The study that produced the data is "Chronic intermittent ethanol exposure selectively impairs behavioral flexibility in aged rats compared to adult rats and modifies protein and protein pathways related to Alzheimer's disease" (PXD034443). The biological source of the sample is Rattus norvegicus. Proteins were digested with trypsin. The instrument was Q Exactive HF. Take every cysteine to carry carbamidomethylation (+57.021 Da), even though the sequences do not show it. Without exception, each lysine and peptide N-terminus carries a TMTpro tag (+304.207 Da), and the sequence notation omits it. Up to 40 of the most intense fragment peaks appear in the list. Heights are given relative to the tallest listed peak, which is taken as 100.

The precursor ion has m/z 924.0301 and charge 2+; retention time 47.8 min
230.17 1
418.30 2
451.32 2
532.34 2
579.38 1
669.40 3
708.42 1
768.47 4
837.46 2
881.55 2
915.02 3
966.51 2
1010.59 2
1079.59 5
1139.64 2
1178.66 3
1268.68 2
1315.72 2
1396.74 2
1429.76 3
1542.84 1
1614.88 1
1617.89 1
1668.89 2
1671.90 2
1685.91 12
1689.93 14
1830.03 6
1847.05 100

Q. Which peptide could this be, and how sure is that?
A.
1. LNHVLEEEQK, probability 99%

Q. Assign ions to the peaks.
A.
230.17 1 none
418.30 2 b1
451.32 2 y1
532.34 2 b2
579.38 1 y2
669.40 3 b3
708.42 1 y3
768.47 4 b4
837.46 2 y4
881.55 2 b5
915.02 3 precursor-H2O^2+
966.51 2 y5
1010.59 2 b6
1079.59 5 y6
1139.64 2 b7
1178.66 3 y7
1268.68 2 b8
1315.72 2 y8
1396.74 2 b9
1429.76 3 y9
1542.84 1 none
1614.88 1 none
1617.89 1 none
1668.89 2 none
1671.90 2 none
1685.91 12 none
1689.93 14 none
1830.03 6 none
1847.05 100 precursor

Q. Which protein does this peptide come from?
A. Ubiquinone biosynthesis protein COQ9, mitochondrial (Coq9, Q68FT1), residues 151 to 160.

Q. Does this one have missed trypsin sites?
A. Count: 0.

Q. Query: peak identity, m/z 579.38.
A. The signal at m/z 579.38 corresponds to y2, namely the last 2 residues (QK), charge 1+.